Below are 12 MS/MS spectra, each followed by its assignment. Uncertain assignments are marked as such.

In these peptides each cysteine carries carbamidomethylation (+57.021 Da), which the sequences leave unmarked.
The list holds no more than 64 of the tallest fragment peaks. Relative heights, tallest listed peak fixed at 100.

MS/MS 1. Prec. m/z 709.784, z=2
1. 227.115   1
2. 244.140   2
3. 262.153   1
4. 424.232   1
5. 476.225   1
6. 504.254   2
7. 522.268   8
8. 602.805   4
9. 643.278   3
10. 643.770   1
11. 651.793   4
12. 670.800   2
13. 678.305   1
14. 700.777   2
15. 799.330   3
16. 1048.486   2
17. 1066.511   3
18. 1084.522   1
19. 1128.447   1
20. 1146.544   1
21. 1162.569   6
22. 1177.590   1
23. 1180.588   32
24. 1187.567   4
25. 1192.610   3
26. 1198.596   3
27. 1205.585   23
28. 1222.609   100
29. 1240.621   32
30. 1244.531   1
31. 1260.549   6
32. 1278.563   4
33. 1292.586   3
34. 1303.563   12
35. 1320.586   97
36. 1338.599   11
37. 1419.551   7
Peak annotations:
* 262.153 = y2 +SR
* 522.268 = y4 +PY
* 244.140 = b2 +SR
* 504.254 = y4-H2O
* 227.115 = b2-NH3
* 476.225 = b4-H3PO4
* 799.330 = b6-H3PO4
* 700.777 = precursor-H2O++
Proposed peptide: SRYS[Phospho]RS[Phospho]PYSR
How sure: 80%
Next best: other, 20%
Neutral mass: 1417.553 Da

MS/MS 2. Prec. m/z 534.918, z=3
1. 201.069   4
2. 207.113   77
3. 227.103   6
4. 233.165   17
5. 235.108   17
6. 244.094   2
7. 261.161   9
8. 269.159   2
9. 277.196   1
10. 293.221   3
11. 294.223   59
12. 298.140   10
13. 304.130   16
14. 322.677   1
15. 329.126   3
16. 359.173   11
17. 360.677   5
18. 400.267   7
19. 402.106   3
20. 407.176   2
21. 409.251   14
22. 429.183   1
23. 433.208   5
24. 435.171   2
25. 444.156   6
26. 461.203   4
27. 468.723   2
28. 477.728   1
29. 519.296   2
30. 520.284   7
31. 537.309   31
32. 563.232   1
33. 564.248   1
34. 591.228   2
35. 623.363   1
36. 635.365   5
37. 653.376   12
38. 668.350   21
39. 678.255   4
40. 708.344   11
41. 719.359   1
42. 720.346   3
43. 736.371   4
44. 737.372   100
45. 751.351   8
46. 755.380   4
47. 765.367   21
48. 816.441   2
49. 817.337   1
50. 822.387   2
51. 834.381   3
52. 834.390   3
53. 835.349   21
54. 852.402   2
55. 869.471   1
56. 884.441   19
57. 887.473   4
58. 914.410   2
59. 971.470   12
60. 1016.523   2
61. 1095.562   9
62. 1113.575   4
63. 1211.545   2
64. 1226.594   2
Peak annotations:
* 400.267 = y3 +PRK
* 751.351 = y6 +PSS[Phospho]
* 914.410 = y7 +Y
* 1211.545 = y10 +PEA
* 261.161 = b2 +FL
* 852.402 = b7
* 653.376 = y6-H3PO4
* 816.441 = y7-H3PO4
* 887.473 = y8-H3PO4
* 1016.523 = y9-H3PO4
* 1113.575 = y10-H3PO4
* 834.390 = b7-H2O
* 233.165 = a2
Proposed peptide: FLMPEAYPSS[Phospho]PRK
How sure: 70%
Next best: FLMPEAYPS[Phospho]SPRK, 20%
These differ only in where the modification sits.
Protein: Signal-induced proliferation-associated 1-like protein 1 (SIPA1L1, O43166)
Neutral mass: 1601.732 Da

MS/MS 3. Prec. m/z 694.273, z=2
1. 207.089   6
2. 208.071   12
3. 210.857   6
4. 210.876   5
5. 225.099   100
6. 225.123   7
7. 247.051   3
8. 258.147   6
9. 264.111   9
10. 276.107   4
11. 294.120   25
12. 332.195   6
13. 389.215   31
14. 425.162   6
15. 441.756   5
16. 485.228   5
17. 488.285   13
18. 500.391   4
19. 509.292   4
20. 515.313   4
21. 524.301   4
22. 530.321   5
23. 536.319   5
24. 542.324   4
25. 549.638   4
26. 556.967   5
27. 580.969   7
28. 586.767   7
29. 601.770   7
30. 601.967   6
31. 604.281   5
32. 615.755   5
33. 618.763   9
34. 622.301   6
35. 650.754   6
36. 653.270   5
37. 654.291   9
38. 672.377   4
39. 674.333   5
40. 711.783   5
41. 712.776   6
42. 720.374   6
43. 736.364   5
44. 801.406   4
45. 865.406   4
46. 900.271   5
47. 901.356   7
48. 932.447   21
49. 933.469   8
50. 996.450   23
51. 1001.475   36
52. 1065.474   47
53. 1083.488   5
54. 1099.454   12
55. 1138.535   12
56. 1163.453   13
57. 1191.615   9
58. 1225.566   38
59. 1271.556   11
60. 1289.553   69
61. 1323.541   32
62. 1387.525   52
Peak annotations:
* 332.195 = y3 +GQK
* 389.215 = y4 +G
* 488.285 = y5 +V
* 736.364 = y7 +TM[Oxidation]
* 865.406 = y8 +E
* 996.450 = y9 +M
* 1163.453 = y10 +S[Phospho]
* 650.754 = y11++ +H
* 225.099 = b2 +SH
* 900.271 = b7
* 258.147 = y2-NH3
* 932.447 = y9-CH4SO
* 1065.474 = y10-H3PO4
* 1099.454 = y10-CH4SO
* 601.770 = y11-H3PO4++
* 618.763 = y11-CH4SO++
* 207.089 = b2-H2O
* 294.120 = b3-H3PO4
* 425.162 = b4-H3PO4
* 901.356 = b8-H3PO4
Proposed peptide: SHS[Phospho]METM[Oxidation]VGGQK
How sure: 98%
PTMs: phosphorylation on S3 and oxidation on M7
Calculated monoisotopic mass: 1386.5309 Da
Protein: Rap1 GTPase-activating protein 2 (RAP1GAP2, Q684P5)
Neutral mass: 1386.531 Da

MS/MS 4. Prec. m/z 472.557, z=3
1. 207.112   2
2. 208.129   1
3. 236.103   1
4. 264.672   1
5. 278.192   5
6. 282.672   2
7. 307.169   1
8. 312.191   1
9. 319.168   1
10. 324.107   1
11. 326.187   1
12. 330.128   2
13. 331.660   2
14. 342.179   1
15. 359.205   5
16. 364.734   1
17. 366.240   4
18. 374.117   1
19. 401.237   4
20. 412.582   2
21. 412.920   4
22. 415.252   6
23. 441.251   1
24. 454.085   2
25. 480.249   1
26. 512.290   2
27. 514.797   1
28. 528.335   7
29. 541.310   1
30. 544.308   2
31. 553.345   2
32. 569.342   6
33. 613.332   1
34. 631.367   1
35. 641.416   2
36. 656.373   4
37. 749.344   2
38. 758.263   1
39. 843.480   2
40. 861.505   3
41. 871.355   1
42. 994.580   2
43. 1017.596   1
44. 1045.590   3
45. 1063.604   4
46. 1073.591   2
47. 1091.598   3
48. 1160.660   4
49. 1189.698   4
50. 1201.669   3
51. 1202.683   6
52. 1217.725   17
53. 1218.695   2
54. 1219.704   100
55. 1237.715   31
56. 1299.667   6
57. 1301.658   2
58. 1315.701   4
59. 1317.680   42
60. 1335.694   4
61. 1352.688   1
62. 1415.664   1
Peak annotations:
* 359.205 = y3 +PSR
* 569.342 = y5 +PL
* 656.373 = y6 +S
* 324.107 = b2 +RS[Phospho]
* 342.179 = y3-NH3
* 441.251 = y8-H3PO4++
* 994.580 = y9-H3PO4
* 331.660 = b5-H3PO4++
* 749.344 = b6-H3PO4
* 480.249 = b8-H3PO4++
* 1415.664 = precursor
Proposed peptide: RS[Phospho]LS[Phospho]RSPLPSR
How sure: 90%
PTMs: phosphorylation on S2 and phosphorylation on S4
Calculated monoisotopic mass: 1414.6483 Da
Protein: Cyclin-dependent kinase 12 (CDK12, Q9NYV4)
Neutral mass: 1414.649 Da

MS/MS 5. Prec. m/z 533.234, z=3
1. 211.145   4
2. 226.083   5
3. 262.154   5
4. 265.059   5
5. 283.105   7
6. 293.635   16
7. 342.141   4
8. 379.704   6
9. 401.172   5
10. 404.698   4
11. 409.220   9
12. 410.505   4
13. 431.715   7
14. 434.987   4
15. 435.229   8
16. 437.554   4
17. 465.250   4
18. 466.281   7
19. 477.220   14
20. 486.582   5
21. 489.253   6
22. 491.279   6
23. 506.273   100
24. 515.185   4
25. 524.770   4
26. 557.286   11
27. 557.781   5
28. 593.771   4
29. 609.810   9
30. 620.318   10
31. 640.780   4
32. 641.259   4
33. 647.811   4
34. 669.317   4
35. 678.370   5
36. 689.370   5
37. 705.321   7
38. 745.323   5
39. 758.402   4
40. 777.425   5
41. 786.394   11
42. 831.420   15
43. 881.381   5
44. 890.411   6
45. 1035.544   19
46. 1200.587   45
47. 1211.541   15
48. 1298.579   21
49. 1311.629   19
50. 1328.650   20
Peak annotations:
* 262.154 = y2 +SR
* 409.220 = y3 +F
* 506.273 = y4 +P
* 620.318 = y5 +N
* 831.420 = y7 +PN
* 1211.541 = y10 +GRS[Phospho]
* 1298.579 = y11 +S
* 489.253 = y4-NH3
* 557.286 = y10-H3PO4++
* 1200.587 = y11-H3PO4
* 640.780 = y11-H2O++
* 1328.650 = y12-H3PO4
* 705.321 = y12-NH3++
* 283.105 = b3-NH3
* 669.317 = b7-H3PO4
* 265.059 = int S[Phospho]P
Proposed peptide: GNQSGRS[Phospho]PNNPFSR
How sure: 95%
PTMs: phosphorylation on S7
Calculated monoisotopic mass: 1596.6794 Da
Protein: Transcription termination factor 2 (TTF2, Q9UNY4)
Neutral mass: 1596.680 Da

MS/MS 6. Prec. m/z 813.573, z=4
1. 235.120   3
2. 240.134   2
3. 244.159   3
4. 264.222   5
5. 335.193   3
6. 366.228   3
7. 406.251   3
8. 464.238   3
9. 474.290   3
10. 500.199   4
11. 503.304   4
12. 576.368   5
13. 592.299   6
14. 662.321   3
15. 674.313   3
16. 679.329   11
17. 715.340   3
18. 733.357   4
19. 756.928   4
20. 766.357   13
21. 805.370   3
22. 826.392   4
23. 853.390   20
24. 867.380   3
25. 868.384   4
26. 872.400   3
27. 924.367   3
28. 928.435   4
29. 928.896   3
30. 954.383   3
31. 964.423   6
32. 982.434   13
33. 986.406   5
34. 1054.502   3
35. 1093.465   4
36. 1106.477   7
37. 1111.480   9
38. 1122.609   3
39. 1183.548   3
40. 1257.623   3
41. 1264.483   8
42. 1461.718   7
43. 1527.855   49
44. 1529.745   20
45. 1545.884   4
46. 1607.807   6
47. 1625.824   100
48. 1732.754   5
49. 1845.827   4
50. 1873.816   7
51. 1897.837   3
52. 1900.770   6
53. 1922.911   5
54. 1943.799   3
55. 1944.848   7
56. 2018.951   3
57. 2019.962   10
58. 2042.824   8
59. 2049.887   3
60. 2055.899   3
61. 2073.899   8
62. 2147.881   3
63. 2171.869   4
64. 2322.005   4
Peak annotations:
* 335.193 = y3 +TSK
* 464.238 = y4 +E
* 592.299 = y5 +Q
* 679.329 = y6 +S
* 766.357 = y7 +S
* 853.390 = y8 +S
* 982.434 = y9 +E
* 1111.480 = y10 +E
* 964.423 = y9-H2O
* 1093.465 = y10-H2O
* 240.134 = b3-H2O
* 867.380 = b17-H3PO4++
* 1900.770 = b18-H3PO4
* 986.406 = b19-H3PO4++
* 2042.824 = b20-H3PO4
* 2171.869 = b21-H3PO4
Proposed peptide: GSLT[Phospho]PHPAACDKDGQTDS[Phospho]AAEESSSQETSK
How sure: 35%
Next best: GSLT[Phospho]PHPAACDKDGQT[Phospho]DSAAEESSSQETSK, 15%; GS[Phospho]LTPHPAACDKDGQTDS[Phospho]AAEESSSQETSK, 15%; GS[Phospho]LT[Phospho]PHPAACDKDGQTDSAAEESSSQETSK, 10%; other, 25%
These differ only in where the modification sits.
Neutral mass: 3250.263 Da

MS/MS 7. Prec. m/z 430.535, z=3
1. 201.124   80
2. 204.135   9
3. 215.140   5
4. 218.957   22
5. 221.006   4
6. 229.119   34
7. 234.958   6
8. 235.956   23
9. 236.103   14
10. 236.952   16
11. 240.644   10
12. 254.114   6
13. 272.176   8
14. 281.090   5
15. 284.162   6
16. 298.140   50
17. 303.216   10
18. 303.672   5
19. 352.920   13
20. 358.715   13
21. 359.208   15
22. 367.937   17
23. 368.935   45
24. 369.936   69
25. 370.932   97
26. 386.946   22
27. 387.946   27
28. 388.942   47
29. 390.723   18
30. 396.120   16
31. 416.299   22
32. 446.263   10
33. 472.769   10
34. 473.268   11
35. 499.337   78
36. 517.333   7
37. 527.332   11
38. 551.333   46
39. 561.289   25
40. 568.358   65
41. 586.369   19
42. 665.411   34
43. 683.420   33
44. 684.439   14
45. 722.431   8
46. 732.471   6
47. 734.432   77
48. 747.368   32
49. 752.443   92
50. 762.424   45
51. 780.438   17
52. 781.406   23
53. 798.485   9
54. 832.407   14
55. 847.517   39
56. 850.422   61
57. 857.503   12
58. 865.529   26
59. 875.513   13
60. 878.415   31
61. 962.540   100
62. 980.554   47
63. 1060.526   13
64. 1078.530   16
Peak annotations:
* 303.216 = y2 +RK
* 416.299 = y3 +L
* 781.406 = y6 +PST[Phospho]
* 229.119 = b2 +ID
* 499.337 = y4-H3PO4
* 586.369 = y5-H3PO4
* 683.420 = y6-H3PO4
* 850.422 = y7-H3PO4
* 1078.530 = y9-H3PO4
* 201.124 = a2
* 396.120 = int DIS[Phospho]
Proposed peptide: IDIS[Phospho]PST[Phospho]LRK
How sure: 90%
Next best: IDIS[Phospho]PS[Phospho]TLRK, 10%
These differ only in where the modification sits.
PTMs: phosphorylation on S4 and phosphorylation on T7
Calculated monoisotopic mass: 1288.5829 Da
Protein: Bcl-2-associated transcription factor 1 (BCLAF1, Q9NYF8)
Neutral mass: 1288.583 Da

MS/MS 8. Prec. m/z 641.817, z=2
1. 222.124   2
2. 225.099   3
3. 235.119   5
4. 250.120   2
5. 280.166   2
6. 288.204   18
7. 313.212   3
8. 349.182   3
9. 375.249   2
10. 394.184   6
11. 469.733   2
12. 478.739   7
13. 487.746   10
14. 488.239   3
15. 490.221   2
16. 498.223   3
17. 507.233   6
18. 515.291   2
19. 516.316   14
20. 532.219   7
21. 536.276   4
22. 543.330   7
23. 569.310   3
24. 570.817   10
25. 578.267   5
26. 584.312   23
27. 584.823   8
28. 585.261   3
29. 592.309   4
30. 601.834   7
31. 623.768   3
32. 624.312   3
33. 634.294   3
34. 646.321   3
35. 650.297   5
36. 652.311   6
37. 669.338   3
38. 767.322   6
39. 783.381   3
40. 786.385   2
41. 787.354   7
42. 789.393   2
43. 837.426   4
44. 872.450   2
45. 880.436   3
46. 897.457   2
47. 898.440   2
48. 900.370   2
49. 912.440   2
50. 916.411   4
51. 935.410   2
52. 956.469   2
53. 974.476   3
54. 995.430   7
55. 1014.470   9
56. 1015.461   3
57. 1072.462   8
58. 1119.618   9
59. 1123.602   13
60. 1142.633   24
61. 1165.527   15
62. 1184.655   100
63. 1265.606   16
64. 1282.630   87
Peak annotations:
* 288.204 = y2 +IR
* 516.316 = y4 +VE
* 313.212 = b2 +RR
* 767.322 = b6
* 995.430 = b8 +VE
* 498.223 = b8++
* 872.450 = y8-H3PO4
* 634.294 = b5-H2O
* 669.338 = b6-H3PO4
* 897.457 = b8-H3PO4
* 1282.630 = precursor
Proposed peptide: RRTS[Phospho]ADVEIR
How sure: 45%
Next best: RRT[Phospho]SADVEIR, 45%
These differ only in where the modification sits.
Protein: Helicase SRCAP (SRCAP, Q6ZRS2)
Neutral mass: 1281.619 Da

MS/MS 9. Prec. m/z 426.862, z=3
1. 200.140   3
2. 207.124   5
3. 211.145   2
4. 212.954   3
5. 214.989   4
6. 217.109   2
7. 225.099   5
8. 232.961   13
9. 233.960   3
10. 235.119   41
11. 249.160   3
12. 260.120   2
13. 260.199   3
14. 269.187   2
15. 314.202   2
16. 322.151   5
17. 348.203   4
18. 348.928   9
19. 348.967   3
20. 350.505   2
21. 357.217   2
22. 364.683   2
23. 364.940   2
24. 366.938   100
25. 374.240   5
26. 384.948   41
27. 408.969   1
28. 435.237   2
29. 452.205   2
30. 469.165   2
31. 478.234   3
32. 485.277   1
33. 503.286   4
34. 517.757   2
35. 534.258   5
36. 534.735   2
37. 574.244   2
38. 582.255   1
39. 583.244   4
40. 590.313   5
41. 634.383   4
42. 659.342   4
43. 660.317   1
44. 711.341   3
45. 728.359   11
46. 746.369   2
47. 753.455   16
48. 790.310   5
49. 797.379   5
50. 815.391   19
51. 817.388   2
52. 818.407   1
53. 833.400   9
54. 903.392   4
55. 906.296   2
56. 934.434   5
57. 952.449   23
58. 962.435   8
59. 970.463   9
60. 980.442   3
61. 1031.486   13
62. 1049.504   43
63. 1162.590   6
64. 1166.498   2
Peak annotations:
* 260.199 = y2 +IK
* 374.240 = y3 +N
* 503.286 = y4 +E
* 590.313 = y5 +S
* 583.244 = y10++
* 211.145 = b2 +LP
* 348.203 = b3 +H
* 435.237 = b4 +S
* 357.217 = y3-NH3
* 485.277 = y4-H2O
* 659.342 = y6-H2O
* 660.317 = y6-NH3
* 746.369 = y7-H3PO4
* 833.400 = y8-H3PO4
* 970.463 = y9-H3PO4
* 534.258 = y10-H3PO4++
* 574.244 = y10-H2O++
* 517.757 = b10-H3PO4++
Proposed peptide: LPHSS[Phospho]SSENIK
How sure: 55%
Next best: LPHSSS[Phospho]SENIK, 30%; LPHS[Phospho]SSSENIK, 5%
These differ only in where the modification sits.
Protein: Protein phosphatase Slingshot homolog 2 (SSH2, Q76I76)
Neutral mass: 1277.564 Da

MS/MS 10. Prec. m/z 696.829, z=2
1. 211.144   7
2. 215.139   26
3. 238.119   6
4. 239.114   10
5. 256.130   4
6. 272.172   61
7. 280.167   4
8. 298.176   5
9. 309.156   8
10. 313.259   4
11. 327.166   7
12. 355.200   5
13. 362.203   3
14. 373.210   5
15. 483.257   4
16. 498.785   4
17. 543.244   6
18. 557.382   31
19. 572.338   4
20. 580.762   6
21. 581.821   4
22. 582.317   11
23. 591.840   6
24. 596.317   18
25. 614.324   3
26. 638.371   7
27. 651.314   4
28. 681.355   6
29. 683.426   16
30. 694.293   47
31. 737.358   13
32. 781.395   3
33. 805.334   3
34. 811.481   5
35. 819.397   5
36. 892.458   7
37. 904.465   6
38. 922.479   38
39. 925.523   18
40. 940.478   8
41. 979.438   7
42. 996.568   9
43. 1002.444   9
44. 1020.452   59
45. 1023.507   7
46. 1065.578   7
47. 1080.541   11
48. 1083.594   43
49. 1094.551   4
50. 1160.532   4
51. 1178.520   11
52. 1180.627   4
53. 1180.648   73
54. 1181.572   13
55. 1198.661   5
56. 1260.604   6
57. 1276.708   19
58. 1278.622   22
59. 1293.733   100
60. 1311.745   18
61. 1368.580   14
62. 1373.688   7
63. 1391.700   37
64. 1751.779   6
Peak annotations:
* 272.172 = y2 +PR
* 694.293 = y6
* 1020.452 = y9 +PTQ
* 1178.520 = y11 +GT
* 215.139 = b2 +TL
* 373.210 = b4 +GT
* 940.478 = b10
* 596.317 = y6-H3PO4
* 1002.444 = y9-H2O
* 1080.541 = y11-H3PO4
* 580.762 = y11-H2O++
* 355.200 = b4-H2O
* 681.355 = b7-H2O
* 1023.507 = b11-H3PO4
* 238.119 = int GTP-H2O
* 256.130 = int GTP
* 309.156 = int PTQ-H2O
* 327.166 = int PTQ
Proposed peptide: TLGTPTQPGST[Phospho]PR
How sure: 85%
Next best: other, 15%
PTMs: phosphorylation on T11
Calculated monoisotopic mass: 1391.6446 Da
Protein: Nucleoporin NUP35 (NUP35, Q8NFH5)
Neutral mass: 1391.643 Da

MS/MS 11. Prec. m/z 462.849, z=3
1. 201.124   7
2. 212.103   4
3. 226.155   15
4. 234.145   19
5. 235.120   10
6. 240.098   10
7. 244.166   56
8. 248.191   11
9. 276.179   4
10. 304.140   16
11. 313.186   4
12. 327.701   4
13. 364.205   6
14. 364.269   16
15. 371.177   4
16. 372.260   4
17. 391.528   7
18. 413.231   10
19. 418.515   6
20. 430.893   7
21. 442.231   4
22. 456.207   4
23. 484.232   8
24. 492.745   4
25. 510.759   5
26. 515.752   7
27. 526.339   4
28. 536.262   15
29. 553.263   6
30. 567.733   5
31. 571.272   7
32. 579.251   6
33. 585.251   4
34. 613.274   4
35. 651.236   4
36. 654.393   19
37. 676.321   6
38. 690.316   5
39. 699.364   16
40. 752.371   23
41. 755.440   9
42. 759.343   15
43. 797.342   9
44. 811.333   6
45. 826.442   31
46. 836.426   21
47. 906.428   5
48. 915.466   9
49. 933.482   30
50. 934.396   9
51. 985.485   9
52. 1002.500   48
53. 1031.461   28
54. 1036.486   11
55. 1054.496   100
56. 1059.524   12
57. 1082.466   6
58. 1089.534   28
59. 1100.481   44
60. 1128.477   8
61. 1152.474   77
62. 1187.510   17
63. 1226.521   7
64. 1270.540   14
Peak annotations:
* 244.166 = y2 +PK
* 797.342 = y6
* 934.396 = y7 +H
* 1031.461 = y8 +P
* 226.155 = y2-H2O
* 313.186 = y3-H3PO4
* 442.231 = y4-H3PO4
* 571.272 = y5-H3PO4
* 651.236 = y5-H2O
* 699.364 = y6-H3PO4
* 836.426 = y7-H3PO4
* 933.482 = y8-H3PO4
* 1100.481 = y9-H2O
* 510.759 = y9-H3PO4++
* 1187.510 = y10-H2O
Proposed peptide: T[Phospho]SSPHKEES[Phospho]PK
How sure: 50%
Next best: TS[Phospho]SPHKEES[Phospho]PK, 45%; TSS[Phospho]PHKEES[Phospho]PK, 5%
These differ only in where the modification sits.
Protein: Poly(A) polymerase alpha (PAPOLA, P51003)
Neutral mass: 1385.525 Da

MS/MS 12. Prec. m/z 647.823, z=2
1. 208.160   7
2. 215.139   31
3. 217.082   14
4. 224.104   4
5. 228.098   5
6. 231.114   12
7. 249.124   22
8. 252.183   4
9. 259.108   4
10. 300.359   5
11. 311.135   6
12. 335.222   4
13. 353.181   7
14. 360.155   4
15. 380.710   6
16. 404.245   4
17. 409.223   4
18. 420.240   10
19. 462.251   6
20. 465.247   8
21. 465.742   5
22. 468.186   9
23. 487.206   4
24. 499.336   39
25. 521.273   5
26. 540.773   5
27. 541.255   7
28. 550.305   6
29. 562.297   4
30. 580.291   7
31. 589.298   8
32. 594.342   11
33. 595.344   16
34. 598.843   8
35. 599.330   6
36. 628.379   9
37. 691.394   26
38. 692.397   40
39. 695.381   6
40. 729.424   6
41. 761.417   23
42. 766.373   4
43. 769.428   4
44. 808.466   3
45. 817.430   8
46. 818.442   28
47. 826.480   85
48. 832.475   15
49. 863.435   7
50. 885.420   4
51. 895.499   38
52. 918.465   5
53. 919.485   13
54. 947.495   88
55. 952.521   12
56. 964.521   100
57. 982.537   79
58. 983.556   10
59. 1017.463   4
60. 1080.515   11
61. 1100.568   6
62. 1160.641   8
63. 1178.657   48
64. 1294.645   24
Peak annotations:
* 499.336 = y4
* 628.379 = y5 +E
* 729.424 = y6 +T
* 826.480 = y7 +P
* 1080.515 = y9 +SS[Phospho]
* 215.139 = b2 +TL
* 808.466 = y7-H2O
* 895.499 = y8-H3PO4
* 982.537 = y9-H3PO4
* 1294.645 = precursor
Proposed peptide: TLSS[Phospho]PTEPVKR
How sure: 98%
PTMs: phosphorylation on S4
Calculated monoisotopic mass: 1293.6330 Da
Protein: Proteasome subunit beta type-10 (PSMB10, P40306)
Neutral mass: 1293.631 Da

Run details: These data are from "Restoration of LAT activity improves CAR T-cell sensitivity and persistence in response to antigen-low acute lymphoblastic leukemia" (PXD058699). Source organism: Homo sapiens. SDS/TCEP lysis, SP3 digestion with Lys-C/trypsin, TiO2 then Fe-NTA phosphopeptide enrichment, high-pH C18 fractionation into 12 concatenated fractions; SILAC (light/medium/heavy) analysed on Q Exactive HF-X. Proteolytic enzyme: trypsin. Source instrument: Q Exactive HF-X. Processing: isotope clusters collapsed and converted to charge 1; other peaks left as measured.